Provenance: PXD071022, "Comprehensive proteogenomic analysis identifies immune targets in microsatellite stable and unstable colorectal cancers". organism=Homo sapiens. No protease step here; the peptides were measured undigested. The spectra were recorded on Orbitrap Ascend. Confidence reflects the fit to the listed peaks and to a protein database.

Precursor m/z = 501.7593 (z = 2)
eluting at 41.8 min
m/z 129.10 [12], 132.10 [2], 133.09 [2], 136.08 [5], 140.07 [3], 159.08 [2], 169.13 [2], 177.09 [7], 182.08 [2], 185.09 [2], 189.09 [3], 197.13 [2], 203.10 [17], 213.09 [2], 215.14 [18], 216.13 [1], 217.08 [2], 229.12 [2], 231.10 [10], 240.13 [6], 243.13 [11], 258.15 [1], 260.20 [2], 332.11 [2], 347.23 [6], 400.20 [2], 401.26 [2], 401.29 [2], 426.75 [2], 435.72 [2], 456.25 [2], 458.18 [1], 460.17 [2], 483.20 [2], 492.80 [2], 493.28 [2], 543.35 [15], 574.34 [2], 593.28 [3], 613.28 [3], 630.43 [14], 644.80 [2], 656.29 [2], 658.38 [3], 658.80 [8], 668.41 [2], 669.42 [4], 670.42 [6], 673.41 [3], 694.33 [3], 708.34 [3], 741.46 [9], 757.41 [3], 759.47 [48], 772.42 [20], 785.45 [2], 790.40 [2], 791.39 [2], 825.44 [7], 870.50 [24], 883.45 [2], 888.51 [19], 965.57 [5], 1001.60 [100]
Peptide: TENDPVSKI
Assignment confidence: secure
PTMs: none | Calculated monoisotopic mass: 1001.5029 Da | From protein: Sodium/calcium exchanger 1 (SLC8A1, P32418) | Species: Homo sapiens | Precursor neutral mass: 1001.504 Da
Fragment assignments:
- y1, 132.10
- a2, 203.10
- b2-H2O, 213.09
- y4-NH3++, 215.14
- b2, 231.10
- y2, 260.20
- y3, 347.23
- b4, 460.17
- y5, 543.35
- b6, 656.29
- y6, 658.38
- y7, 772.42
- y8-H2O, 883.45